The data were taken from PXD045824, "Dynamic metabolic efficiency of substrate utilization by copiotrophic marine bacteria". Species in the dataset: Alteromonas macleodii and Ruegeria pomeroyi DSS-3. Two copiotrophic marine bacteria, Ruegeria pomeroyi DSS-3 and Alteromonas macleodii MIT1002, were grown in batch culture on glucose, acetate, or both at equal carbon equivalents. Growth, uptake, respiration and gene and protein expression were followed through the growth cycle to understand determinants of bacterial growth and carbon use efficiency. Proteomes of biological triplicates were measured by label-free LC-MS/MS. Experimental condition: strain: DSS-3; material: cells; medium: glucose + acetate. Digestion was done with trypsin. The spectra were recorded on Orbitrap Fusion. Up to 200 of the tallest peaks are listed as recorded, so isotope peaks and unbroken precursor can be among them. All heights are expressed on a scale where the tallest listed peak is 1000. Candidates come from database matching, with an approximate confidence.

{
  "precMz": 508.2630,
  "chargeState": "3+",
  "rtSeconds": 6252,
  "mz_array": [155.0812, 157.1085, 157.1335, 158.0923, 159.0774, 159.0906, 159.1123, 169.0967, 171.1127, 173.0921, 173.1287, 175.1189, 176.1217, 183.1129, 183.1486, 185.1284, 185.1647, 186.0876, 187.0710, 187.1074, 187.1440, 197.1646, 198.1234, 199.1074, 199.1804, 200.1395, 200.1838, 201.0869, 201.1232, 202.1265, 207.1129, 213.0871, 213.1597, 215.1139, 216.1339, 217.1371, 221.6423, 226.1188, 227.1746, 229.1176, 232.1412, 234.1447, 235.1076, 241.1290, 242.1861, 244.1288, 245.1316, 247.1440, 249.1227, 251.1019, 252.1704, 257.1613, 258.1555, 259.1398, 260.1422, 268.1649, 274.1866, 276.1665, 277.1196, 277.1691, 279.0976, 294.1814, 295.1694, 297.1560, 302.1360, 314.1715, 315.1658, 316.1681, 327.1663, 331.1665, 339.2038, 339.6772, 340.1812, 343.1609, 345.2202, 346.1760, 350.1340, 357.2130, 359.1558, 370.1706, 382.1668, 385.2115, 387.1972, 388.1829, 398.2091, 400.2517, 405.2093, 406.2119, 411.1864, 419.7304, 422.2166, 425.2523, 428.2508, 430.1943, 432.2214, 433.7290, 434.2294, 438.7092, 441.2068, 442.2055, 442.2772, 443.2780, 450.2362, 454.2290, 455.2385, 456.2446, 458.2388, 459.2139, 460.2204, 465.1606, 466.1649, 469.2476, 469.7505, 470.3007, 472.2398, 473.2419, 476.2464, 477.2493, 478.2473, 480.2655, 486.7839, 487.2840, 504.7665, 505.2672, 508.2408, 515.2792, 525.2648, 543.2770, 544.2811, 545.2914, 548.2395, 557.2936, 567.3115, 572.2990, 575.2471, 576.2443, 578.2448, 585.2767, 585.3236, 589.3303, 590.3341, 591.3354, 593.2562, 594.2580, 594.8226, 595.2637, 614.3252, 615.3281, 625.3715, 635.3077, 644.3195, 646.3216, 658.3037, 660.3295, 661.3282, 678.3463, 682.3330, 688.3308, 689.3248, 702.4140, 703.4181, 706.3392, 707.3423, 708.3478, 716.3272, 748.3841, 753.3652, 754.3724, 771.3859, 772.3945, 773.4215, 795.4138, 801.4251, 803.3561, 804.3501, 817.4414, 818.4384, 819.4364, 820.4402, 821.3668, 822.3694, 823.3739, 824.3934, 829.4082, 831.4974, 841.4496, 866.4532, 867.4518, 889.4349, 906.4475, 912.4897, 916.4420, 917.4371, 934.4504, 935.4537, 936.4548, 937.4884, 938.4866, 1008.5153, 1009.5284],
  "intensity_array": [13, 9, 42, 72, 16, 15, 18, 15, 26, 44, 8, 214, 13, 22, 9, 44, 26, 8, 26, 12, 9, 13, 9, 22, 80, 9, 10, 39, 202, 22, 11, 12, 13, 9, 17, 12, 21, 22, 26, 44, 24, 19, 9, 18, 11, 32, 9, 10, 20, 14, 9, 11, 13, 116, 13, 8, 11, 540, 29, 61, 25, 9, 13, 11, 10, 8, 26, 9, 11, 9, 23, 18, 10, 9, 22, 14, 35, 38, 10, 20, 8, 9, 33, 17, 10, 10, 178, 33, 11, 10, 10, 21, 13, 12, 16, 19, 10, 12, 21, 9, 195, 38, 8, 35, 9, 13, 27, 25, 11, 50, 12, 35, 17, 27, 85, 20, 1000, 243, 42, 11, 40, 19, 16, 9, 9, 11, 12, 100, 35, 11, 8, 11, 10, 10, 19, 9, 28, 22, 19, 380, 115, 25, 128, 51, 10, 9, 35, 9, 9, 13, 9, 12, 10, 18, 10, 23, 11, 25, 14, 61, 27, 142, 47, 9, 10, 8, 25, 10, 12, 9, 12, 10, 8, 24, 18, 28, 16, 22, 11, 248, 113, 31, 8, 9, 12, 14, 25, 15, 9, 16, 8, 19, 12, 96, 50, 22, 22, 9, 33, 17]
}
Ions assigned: 157.1085 (y1-H2O) | 157.1335 (internal IA-CO) | 158.0923 (y1-NH3) | 159.0774 (internal DA-CO) | 173.0921 (internal AE-CO) | 175.1189 (y1) | 176.1217 (y1 isotope) | 185.1284 (internal IA) | 187.0710 (internal DA) | 199.1804 (internal LI-CO) | 200.1838 (internal LI-CO isotope) | 201.0869 (internal AE) | 201.1232 (a2) | 202.1265 (a2 isotope) | 207.1129 (internal AY-CO) | 216.1339 (internal KD-CO) | 227.1746 (internal LI) | 229.1176 (b2) | 235.1076 (internal AY) | 242.1861 (internal LK) | 244.1288 (internal KD) | 245.1316 (internal KD isotope) | 251.1019 (internal YD-CO) | 258.1555 (y2-H2O) | 259.1398 (y2-NH3) | 260.1422 (y2-NH3 isotope) | 276.1665 (y2) | 277.1691 (y2 isotope) | 279.0976 (internal YD) | 295.1694 (y5++) | 302.1360 (internal AET) | 314.1715 (internal IAE) | 315.1658 (internal KDA) | 316.1681 (internal KDA isotope) | 339.2038 (b3-H2O) | 350.1340 (internal DAY) | 357.2130 (b3) | 387.1972 (y3-H2O) | 388.1829 (y3-NH3) | 405.2093 (y3) | 406.2119 (y3 isotope) | 411.1864 (b7++) | 428.2508 (internal LKDA) | 454.2290 (b4-H2O) | 458.2388 (y4-H2O) | 465.1606 (internal DAYD) | 466.1649 (internal DAYD isotope) | 472.2398 (b4) | 473.2419 (b4 isotope) | 476.2464 (y4) | 477.2493 (y4 isotope) | 505.2672 (internal YDLI) | 515.2792 (a5) | 525.2648 (b5-H2O) | 543.2770 (b5) | 544.2811 (b5 isotope) | 572.2990 (y5-NH3) | 589.3303 (y5) | 590.3341 (y5 isotope) | 591.3354 (y5 2nd isotope) | 678.3463 (a6) | 688.3308 (b6-H2O) | 702.4140 (y6) | 703.4181 (y6 isotope) | 706.3392 (b6) | 707.3423 (b6 isotope) | 708.3478 (b6 2nd isotope) | 803.3561 (b7-H2O) | 817.4414 (y7) | 818.4384 (y7 isotope) | 821.3668 (b7) | 822.3694 (b7 isotope) | 823.3739 (b7 2nd isotope) | 916.4420 (b8-H2O) | 917.4371 (b8-H2O isotope) | 934.4504 (b8) | 935.4537 (b8 isotope) | 936.4548 (b8 2nd isotope)
Possible sequences: {"DLKDAYDLIAETR": "99%"}
Chemical formula: C66H107N17O24
Monoisotopic mass: 1521.7675 Da
Explained intensity: 71%
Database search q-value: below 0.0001
Source protein: Nucleotidyltransferase/CBS/cyclic nucleotide-binding domain protein (SPO1809, Q5LSF9)
Protein positions: 542-554
Taxon: Ruegeria pomeroyi
Measured neutral mass: 1521.767 Da
Apparently also in the isolation window: AAAAHYPALAALAGGIGDPAVR/4 at m/z 509.03, with 274.1866 (y2) | 422.2166 (b5) | 442.2772 (y4) | 585.2767 (b6) | 614.3252 (y6) | 682.3330 (b7) | 753.3652 (b8) | 841.4496 (y9) | 866.4532 (b9) | 912.4897 (y10) | 937.4884 (b10)